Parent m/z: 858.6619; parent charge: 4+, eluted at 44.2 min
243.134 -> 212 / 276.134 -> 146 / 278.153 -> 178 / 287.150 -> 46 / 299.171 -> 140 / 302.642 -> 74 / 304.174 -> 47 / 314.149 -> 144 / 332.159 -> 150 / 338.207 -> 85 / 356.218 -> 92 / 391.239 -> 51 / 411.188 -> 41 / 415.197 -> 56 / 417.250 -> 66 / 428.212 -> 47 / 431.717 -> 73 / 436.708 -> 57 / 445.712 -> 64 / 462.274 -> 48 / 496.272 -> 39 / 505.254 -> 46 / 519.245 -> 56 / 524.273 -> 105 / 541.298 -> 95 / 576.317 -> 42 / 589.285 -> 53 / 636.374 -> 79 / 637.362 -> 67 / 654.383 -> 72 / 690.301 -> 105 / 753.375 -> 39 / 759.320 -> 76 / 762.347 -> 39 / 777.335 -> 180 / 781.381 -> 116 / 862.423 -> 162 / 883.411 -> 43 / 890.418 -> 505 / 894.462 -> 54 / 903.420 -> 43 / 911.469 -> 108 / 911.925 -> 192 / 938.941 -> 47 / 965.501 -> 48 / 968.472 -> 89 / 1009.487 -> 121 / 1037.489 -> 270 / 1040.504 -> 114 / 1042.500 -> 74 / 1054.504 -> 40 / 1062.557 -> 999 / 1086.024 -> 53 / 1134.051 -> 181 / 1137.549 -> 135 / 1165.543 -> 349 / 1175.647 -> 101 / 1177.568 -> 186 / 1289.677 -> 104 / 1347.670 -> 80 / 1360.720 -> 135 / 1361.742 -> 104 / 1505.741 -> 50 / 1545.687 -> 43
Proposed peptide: FRC[+57.0215]PESLFQPSFLGMESAGIHESTFNAIMK
Reliability: near certain
PTMs: carbamidomethylation on C3 | Calculated mass: 3430.6148 Da | Precursor error: +1.1 ppm | Intensity explained: 57% | Backbone bonds with an ion: 18 of 29 | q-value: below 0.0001 | Order taken from the database: F1-R2, C3-E5, P10-F12, M15-E16, S17-A18, G19-I20, S23-F25, M29-K30
Fragment matches:
278.153,y2
391.239,y3
462.274,y4
576.317,y5
911.469,y8
1040.504,y9
1177.568,y10
589.285,y10++
1347.670,y12
1505.741,y14
753.375,y14++
883.411,y16++
911.925,y17++
968.472,y18++
1134.051,y21++
304.174,b2
690.301,b5
777.335,b6
890.418,b7
445.712,b7++
1037.489,b8
519.245,b8++
1165.543,b9
903.420,y17-NH3++
287.150,b2-NH3
759.320,b6-H2O
436.708,b7-H2O++
862.423,a7
1009.487,a8
1137.549,a9
276.134,int FQ
299.171,int NAI
314.149,int PSF-H2O
332.159,int PSF
Likely interfering peptide: ELIANLPAIYENLSR [z=2] - b2 243.134, b3 356.218, b5 541.298, b6 654.383, y6 781.381, y7 894.462, y8 965.501, y9 1062.557, y10 1175.647, y11 1289.677, y12 1360.720

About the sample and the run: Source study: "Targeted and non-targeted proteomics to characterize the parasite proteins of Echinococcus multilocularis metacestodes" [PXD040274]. This sample is of Echinococcus multilocularis origin. Experimental condition: material: metacestode vesicle tissue; method: nanoLC C18, Q Exactive, data-dependent label-free. Digestion was done with trypsin. The fragments were produced by HCD.